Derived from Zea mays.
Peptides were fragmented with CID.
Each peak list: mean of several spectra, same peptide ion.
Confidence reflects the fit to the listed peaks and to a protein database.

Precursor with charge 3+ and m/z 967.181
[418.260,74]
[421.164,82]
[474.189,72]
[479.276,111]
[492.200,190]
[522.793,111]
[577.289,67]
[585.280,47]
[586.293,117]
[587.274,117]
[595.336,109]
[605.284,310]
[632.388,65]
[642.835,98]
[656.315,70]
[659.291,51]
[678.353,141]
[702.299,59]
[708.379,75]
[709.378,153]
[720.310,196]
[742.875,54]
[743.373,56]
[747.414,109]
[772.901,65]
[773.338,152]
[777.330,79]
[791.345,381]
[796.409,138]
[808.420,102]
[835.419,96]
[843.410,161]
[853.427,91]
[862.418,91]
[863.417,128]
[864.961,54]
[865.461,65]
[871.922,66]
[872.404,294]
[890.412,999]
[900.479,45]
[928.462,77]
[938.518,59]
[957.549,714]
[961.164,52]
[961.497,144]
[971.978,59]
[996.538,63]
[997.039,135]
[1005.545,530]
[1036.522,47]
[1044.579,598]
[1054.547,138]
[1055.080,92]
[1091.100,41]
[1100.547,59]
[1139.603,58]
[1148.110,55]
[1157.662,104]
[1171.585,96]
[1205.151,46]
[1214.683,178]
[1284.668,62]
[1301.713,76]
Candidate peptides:
  SFADALDAVPLALAENSGLSPIDTLTAVK [99%]
Modifications: none
Monoisotopic mass: 2898.5226 Da
Matched intensity: 78%
Bond coverage: 20 of 28
Peak identities:
m/z 418.260: y4
m/z 632.388: y6
m/z 747.414: y7
m/z 957.549: y9
m/z 479.276: y9^2+
m/z 1044.579: y10
m/z 522.793: y10^2+
m/z 1157.662: y11
m/z 1214.683: y12
m/z 1301.713: y13
m/z 708.379: y14^2+
m/z 772.901: y15^2+
m/z 808.420: y16^2+
m/z 864.961: y17^2+
m/z 900.479: y18^2+
m/z 1005.545: y20^2+
m/z 1055.080: y21^2+
m/z 1148.110: y23^2+
m/z 865.461: y26^3+
m/z 421.164: b4
m/z 492.200: b5
m/z 605.284: b6
m/z 720.310: b7
m/z 791.345: b8
m/z 890.412: b9
m/z 1100.547: b11
m/z 1171.585: b12
m/z 1284.668: b13
m/z 996.538: y20-H2O^2+
m/z 997.039: y20-NH3^2+
m/z 1139.603: y23-NH3^2+
m/z 474.189: b5-H2O
m/z 587.274: b6-H2O
m/z 702.299: b7-H2O
m/z 773.338: b8-H2O
m/z 872.404: b9-H2O
m/z 577.289: a6
m/z 862.418: a9
m/z 961.164: parent-H2O^3+
m/z 961.497: parent-NH3^3+
m/z 595.336: PLALAE internal